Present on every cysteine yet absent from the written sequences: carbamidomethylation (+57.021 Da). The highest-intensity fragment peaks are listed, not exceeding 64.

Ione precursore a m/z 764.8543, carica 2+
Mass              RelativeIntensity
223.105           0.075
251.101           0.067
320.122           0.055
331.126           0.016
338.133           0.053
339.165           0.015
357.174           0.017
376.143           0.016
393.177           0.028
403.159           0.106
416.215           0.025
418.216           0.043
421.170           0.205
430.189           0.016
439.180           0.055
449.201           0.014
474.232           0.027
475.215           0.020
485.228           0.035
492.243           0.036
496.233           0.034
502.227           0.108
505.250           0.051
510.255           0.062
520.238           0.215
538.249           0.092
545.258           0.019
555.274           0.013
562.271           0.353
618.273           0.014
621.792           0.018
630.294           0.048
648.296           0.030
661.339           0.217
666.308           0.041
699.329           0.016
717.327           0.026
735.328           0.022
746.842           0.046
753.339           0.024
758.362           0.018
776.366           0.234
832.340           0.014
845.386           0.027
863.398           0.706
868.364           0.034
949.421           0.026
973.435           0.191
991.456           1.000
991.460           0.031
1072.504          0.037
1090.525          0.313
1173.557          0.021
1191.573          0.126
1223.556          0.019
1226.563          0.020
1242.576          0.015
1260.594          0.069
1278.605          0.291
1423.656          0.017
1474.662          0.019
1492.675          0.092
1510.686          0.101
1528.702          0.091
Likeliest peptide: SYSTVQSDVGSWGR
Posterior probability: 99%
Other candidates: none in contention
Modified residues: none | Molecular formula: C65H97N19O24 | Monoisotopic mass: 1527.6954 Da | Matched intensity: 64% | Bonds covered: 10 of 13 | Measured neutral mass: 1527.694 Da
Ion assignments:
ion	m/z
y3	418.216
y4	505.250
y5	562.271
y6	661.339
y7	776.366
y8	863.398
y9	991.460
y9++	496.233
y10	1090.525
y11	1191.573
y12	1278.605
b2	251.101
b3	338.133
b4	439.180
b5	538.249
b6	666.308
b7	753.339
b8	868.364
y7-H2O	758.362
y8-H2O	845.386
y10-H2O	1072.504
y11-H2O	1173.557
y12-H2O	1260.594
y13-H2O	1423.656
b3-H2O	320.122
b4-H2O	421.170
b5-H2O	520.238
b6-H2O	648.296
b7-H2O	735.328
b9-H2O	949.421
a2	223.105
a5	510.255
precursor	1528.702
internal QSD	331.126
internal STVQ	416.215
internal VQSD	430.189

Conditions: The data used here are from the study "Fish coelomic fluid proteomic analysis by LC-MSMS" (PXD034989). The digesting enzyme was trypsin. Measured on timsTOF Pro.